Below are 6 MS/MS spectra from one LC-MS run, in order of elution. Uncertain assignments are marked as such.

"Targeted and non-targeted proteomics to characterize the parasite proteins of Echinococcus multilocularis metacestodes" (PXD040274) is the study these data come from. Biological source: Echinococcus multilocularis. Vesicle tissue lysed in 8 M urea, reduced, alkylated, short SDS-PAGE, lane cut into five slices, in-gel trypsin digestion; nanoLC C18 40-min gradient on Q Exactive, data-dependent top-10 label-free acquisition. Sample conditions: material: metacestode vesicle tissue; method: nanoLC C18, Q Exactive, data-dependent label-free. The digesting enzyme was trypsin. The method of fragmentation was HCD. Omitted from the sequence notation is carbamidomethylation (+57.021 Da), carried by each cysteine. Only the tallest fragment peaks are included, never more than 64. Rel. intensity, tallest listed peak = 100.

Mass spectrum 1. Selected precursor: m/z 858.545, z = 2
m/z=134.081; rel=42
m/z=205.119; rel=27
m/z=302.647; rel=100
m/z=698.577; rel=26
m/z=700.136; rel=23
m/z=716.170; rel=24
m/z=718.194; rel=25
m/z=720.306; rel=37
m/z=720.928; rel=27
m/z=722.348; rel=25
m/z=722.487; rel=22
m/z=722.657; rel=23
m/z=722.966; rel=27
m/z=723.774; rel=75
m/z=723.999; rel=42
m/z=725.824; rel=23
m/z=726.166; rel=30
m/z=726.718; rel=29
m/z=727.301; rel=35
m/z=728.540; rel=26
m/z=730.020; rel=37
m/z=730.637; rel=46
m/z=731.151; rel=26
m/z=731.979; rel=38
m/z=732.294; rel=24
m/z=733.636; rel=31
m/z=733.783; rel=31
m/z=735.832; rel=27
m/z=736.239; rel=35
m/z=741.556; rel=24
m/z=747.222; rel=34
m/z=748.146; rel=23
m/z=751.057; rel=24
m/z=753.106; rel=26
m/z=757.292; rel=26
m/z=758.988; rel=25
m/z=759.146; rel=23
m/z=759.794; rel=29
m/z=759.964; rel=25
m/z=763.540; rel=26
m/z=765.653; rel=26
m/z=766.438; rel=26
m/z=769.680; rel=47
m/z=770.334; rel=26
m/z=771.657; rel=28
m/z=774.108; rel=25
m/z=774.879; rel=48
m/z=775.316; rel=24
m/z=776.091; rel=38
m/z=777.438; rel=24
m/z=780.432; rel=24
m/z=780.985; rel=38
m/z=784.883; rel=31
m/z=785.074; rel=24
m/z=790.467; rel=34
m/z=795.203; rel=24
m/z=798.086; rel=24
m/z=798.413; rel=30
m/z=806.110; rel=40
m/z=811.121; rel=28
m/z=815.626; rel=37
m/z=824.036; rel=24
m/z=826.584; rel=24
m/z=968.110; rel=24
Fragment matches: none
Interpretation: no reliable match
Neutral mass: 1715.075 Da

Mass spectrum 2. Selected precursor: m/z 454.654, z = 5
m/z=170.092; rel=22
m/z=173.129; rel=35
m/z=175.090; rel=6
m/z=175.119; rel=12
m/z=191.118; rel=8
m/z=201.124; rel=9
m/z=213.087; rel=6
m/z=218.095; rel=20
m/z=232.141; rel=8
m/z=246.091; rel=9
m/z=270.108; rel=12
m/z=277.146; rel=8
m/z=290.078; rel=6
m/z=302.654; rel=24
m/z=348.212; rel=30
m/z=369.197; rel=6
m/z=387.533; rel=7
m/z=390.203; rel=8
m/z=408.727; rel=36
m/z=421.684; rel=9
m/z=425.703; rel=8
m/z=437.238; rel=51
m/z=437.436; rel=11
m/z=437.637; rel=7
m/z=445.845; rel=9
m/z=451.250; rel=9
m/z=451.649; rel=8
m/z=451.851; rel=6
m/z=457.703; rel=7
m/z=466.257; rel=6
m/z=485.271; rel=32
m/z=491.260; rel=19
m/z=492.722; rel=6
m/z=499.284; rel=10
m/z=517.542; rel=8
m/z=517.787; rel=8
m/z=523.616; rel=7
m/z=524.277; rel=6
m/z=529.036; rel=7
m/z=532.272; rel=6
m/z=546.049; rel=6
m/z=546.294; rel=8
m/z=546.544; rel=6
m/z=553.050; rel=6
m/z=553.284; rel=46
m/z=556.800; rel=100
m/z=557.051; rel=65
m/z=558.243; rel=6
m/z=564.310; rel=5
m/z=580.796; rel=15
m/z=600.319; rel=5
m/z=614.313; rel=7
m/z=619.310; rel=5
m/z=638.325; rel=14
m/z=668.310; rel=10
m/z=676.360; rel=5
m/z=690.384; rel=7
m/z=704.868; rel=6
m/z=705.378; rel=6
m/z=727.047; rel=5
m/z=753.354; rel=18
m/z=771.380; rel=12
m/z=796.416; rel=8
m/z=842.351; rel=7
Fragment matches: none
Interpretation: no reliable match
Neutral mass: 2268.234 Da

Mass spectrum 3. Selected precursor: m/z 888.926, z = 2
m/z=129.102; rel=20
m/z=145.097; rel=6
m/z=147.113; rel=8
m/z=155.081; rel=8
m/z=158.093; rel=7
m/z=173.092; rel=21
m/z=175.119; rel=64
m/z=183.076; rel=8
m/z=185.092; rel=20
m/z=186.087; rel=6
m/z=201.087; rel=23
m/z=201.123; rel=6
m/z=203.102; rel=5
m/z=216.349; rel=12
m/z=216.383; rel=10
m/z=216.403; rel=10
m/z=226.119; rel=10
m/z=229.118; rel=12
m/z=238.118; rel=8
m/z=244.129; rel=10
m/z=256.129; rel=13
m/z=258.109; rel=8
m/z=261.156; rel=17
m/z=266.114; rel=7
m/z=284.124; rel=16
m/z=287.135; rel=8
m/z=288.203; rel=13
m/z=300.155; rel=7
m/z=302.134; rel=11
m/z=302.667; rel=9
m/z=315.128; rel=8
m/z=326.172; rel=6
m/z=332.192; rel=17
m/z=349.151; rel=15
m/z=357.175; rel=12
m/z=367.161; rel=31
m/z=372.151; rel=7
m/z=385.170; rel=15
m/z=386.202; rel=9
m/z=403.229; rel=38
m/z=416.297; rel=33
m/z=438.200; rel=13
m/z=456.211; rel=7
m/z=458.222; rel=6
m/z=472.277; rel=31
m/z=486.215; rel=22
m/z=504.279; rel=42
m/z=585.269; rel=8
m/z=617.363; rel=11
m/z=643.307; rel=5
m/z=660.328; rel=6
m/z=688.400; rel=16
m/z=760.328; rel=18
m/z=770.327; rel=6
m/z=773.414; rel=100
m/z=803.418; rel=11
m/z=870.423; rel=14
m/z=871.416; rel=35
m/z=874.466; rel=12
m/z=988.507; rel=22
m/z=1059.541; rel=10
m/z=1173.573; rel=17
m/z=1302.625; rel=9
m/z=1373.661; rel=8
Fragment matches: none
Interpretation: unidentified
Neutral mass: 1775.837 Da

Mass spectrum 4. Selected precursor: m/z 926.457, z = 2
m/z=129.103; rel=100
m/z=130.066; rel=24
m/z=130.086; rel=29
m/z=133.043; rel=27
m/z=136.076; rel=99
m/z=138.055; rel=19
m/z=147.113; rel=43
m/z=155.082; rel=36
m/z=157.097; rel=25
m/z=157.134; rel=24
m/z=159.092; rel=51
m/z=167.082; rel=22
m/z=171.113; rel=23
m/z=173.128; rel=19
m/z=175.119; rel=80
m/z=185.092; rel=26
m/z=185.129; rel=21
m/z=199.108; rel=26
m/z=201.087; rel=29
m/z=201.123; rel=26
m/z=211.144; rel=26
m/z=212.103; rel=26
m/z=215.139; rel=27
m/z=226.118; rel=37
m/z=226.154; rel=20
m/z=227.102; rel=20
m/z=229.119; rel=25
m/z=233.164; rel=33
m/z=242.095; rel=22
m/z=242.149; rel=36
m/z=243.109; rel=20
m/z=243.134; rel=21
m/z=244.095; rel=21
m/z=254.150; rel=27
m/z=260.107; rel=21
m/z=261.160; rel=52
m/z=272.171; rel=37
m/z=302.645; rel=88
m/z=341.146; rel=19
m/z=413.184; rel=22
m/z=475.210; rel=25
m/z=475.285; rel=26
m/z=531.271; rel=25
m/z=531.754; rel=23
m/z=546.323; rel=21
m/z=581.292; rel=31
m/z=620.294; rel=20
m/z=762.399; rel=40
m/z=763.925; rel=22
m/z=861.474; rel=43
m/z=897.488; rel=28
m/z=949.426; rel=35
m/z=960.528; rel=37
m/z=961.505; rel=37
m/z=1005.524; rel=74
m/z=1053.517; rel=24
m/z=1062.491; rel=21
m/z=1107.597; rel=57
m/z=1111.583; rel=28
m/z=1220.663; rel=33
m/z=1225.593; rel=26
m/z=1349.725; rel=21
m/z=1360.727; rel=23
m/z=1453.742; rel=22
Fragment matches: {"129.103": "y1-H2O", "1107.597": "y11", "147.113": "y1", "861.474": "y9", "762.399": "y8", "960.528": "y10", "130.086": "y1-NH3", "133.043": "imm(C(cam))", "475.285": "y5", "1349.725": "y13", "546.323": "y6", "244.095": "b3"}
Interpretation: ADGCVELFVVSEAGGTLK (secure, 98%)
Neutral mass: 1850.899 Da

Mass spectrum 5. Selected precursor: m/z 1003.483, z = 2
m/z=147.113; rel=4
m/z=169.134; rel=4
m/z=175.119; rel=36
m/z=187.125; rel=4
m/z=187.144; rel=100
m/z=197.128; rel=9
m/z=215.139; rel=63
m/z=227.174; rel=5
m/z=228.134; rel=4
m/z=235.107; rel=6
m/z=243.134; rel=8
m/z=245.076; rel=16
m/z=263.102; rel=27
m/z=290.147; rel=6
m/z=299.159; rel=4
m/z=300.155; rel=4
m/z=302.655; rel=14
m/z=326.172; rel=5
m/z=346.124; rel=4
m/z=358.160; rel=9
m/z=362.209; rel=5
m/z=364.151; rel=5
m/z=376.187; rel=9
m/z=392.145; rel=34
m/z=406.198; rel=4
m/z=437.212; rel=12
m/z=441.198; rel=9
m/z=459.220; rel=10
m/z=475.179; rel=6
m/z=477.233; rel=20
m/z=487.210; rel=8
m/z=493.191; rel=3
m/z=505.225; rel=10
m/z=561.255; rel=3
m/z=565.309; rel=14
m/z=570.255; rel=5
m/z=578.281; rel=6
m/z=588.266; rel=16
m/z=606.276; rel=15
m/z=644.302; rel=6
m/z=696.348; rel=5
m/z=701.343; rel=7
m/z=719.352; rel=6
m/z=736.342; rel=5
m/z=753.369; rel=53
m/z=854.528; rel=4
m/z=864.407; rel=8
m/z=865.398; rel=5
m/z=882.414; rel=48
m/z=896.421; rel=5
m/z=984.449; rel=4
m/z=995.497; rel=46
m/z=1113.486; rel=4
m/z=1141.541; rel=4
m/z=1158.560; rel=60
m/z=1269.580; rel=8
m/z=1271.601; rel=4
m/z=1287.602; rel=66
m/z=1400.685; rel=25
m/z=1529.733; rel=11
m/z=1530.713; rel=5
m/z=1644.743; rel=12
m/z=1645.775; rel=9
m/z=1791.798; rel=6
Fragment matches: {"187.144": "a2", "1287.602": "y10", "215.139": "b2", "1158.560": "y9", "753.369": "y6", "882.414": "y7", "995.497": "y8", "175.119": "y1", "392.145": "internal FDE", "263.102": "internal FD", "1400.685": "y11", "477.233": "b4", "245.076": "internal DE", "588.266": "b5-H2O", "606.276": "b5", "565.309": "y4", "437.212": "y3", "1644.743": "y13", "1529.733": "y12", "459.220": "b4-H2O", "505.225": "internal LFDE", "358.160": "internal DEI", "376.187": "internal LFD", "197.128": "b2-H2O", "243.134": "internal EI", "864.407": "y7-H2O", "1269.580": "y10-H2O", "701.343": "b6-H2O", "235.107": "internal FD-CO", "644.302": "y10++", "578.281": "a5", "290.147": "y2", "736.342": "y6-NH3", "896.421": "y14++", "696.348": "y5", "362.209": "b3", "406.198": "internal IEY", "1141.541": "y9-NH3", "300.155": "internal IEG"}
Interpretation: TLFDEIEYIEGMKFDR (secure, 99%)
Neutral mass: 2004.951 Da

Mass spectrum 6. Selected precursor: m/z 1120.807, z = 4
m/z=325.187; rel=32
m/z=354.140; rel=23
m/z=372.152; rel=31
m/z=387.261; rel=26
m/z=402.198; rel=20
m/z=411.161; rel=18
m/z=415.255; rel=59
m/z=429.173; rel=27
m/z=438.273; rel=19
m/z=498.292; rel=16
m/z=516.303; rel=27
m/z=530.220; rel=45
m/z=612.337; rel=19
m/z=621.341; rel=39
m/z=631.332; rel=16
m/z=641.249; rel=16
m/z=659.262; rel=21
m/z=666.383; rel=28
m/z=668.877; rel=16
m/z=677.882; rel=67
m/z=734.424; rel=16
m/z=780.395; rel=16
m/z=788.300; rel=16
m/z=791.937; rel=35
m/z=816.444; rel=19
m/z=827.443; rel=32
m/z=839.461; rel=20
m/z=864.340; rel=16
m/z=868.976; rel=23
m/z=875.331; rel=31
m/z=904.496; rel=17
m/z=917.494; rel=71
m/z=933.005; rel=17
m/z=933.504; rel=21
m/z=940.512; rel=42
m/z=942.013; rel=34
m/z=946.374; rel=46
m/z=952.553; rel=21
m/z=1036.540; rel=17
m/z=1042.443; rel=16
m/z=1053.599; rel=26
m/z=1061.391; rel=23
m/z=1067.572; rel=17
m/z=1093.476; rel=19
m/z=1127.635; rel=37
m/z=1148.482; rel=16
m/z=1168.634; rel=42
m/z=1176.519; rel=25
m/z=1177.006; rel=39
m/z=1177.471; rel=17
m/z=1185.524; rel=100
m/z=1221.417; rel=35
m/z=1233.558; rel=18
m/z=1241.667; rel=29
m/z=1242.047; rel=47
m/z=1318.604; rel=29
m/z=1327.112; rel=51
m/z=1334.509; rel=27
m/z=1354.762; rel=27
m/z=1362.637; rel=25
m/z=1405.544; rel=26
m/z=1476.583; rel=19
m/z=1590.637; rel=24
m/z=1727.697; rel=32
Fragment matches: none
Interpretation: unidentified
Neutral mass: 4479.199 Da